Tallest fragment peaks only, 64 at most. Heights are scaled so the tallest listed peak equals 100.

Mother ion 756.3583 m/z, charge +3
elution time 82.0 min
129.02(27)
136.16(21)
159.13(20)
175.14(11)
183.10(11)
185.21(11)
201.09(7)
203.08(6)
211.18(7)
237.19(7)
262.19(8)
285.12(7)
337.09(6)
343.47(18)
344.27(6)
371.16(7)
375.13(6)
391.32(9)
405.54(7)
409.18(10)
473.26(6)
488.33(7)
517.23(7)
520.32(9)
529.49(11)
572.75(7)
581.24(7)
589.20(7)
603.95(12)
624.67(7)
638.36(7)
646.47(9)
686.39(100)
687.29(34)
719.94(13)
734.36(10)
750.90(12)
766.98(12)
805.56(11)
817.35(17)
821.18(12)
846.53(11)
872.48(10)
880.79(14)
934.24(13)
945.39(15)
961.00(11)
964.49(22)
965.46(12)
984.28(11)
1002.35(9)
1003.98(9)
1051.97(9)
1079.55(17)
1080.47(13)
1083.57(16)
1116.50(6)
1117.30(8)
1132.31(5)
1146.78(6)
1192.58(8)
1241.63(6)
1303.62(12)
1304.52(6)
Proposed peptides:
#1 WDDTKGEENIDFMPTILSR - 0.99
Precursor error: -2.0 ppm
Explained peaks:
| m/z | ion |
|---|---|
| 159.13 | imm(W) |
| 175.14 | y1 |
| 262.19 | y2 |
| 375.13 | y3 |
| 409.18 | y7^2 |
| 488.33 | y4 |
| 589.20 | y5 |
| 646.47 | b5 |
| 686.39 | y6 |
| 687.29 | y6+i |
| 817.35 | y7 |
| 964.49 | y8 |
| 965.46 | y8+i |
| 1079.55 | y9 |
| 1080.47 | y9+i |
| 1192.58 | y10 |
| 1303.62 | b11 |
| 1304.52 | b11+i |

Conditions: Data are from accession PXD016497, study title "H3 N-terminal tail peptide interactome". The analysed material came from Xenopus laevis. Sample conditions: material: egg extract; extract: biotinylated H3.3 N-terminal tail peptide pull-down, streptavidin beads. The digest was prepared with trypsin. How were the spectra acquired? On Orbitrap Fusion, using HCD. Fragment tolerance: 0.5 m/z.